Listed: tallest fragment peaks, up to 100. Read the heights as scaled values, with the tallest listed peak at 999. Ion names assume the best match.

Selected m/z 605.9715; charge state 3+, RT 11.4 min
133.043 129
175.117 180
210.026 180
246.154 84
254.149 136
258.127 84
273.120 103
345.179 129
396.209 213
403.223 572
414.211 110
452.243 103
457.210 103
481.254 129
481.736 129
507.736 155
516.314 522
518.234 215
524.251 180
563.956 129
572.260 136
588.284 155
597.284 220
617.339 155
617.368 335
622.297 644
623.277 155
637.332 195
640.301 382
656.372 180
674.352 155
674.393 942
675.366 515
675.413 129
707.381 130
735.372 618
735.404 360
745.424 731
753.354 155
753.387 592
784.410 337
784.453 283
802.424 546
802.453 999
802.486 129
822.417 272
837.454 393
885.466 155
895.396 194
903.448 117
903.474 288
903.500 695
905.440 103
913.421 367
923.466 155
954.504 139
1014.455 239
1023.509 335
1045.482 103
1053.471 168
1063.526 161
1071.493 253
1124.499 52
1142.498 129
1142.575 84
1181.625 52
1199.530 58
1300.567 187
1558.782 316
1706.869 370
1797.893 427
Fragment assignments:
- 802.453: y8
- 674.393: y6
- 745.424: y7
- 903.500: y9
- 622.297: b5-H2O
- 735.372: b6-H2O
- 753.387: b6
- 403.223: y3
- 516.314: y4
- 640.301: b5
- 913.421: b7
- 617.368: y5
- 1558.782: y14
- 1071.493: b9
- 1014.455: b8
- 895.396: b7-H2O
- 175.117: y1
- 656.372: y6-H2O
- 1053.471: b9-H2O
- 1063.526: y10
- 885.466: y9-H2O
- 623.277: b5-NH3
- 507.736: b8++
- 133.043: C(cam) immonium
- 414.211: b3
- 273.120: y2-NH3
- 457.210: b7++
- 452.243: y9++
- 1199.530: b11
- 1124.499: b10-H2O
Suggested sequence: EQRPELC[+57.0215]TGAGTILDR
Reliability: near certain
Mods: carbamidomethylation on C7
Formula: C74H126N24O27S
Calculated mass: 1814.8945 Da
Precursor mass error: -1.0 ppm
Cleavages seen: 12 of 15
Neutral mass: 1814.893 Da
Stretches of unproven order: E1-Q2, P4-E5, L14-D15

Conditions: Species of origin: Pseudomonas syringae. For digestion, trypsin was used. Tandem mass spectra were obtained on TripleTOF 5600.